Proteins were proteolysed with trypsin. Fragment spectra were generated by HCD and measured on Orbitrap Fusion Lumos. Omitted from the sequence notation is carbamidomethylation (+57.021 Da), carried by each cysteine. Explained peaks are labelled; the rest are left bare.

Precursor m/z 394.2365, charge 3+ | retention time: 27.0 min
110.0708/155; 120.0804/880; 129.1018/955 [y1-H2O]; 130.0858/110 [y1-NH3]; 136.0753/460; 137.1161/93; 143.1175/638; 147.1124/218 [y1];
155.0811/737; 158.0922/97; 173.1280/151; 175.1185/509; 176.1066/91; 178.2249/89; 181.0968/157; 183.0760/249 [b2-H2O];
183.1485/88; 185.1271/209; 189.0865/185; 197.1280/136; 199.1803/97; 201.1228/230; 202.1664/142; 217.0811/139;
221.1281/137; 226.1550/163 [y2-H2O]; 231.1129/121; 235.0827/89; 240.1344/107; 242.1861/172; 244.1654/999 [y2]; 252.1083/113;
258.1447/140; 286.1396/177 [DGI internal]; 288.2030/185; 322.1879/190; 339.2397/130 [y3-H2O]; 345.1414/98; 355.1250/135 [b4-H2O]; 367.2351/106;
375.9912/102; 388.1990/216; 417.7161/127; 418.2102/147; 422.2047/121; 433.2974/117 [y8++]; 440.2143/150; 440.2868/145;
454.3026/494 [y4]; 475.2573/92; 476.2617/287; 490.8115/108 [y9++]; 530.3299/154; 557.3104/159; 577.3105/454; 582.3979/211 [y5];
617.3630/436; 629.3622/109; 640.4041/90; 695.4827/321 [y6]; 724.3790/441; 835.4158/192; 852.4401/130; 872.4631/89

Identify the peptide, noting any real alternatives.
{"EADGILKPLPK": 0.99}

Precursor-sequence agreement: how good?
Theory gives m/z 394.2361; the error is then +1.1 ppm.